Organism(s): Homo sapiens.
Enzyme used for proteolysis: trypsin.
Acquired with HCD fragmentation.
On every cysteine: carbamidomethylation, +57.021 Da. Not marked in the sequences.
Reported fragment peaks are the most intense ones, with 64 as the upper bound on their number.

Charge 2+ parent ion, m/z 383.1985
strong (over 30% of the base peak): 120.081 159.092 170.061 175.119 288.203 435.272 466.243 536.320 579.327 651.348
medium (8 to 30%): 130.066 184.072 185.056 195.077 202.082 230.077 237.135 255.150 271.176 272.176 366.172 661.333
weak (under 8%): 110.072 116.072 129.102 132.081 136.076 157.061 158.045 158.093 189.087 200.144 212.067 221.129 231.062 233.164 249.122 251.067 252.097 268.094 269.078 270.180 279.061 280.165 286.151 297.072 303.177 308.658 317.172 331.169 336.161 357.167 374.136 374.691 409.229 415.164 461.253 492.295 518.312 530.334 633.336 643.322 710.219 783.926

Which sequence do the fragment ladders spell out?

The precursor appears at m/z 383.1985 with charge 2+; its neutral mass is 764.382 Da.

For the y series, read from the C-terminus and start from water plus a proton (19.018):
y1 175.119: +156.101 = R
y2 288.203: +113.084 = L/I
y3 435.272: +147.069 = F
y4 536.320: +101.048 = T
y5 651.348: +115.028 = D
The whole peptide (MH+) lies 114.04 above the last y ion, matching N

Match: NDTFLR, calculated mass 764.382 Da. The masses do not tell L from I, so that choice is not read from the ladders.

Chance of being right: 99%
Assigned peaks: immonium F = 120.081, y1-NH3 = 158.093, y1 = 175.119, a2 = 202.082, b2-H2O = 212.067, internal-TF-CO = 221.129, b2 = 230.077, internal-TF = 249.122, y2-NH3 = 271.176, y2 = 288.203, y5-H2O++ = 317.172, y3 = 435.272, y4-H2O = 518.312, y4 = 536.320, y5-H2O = 633.336, y5 = 651.348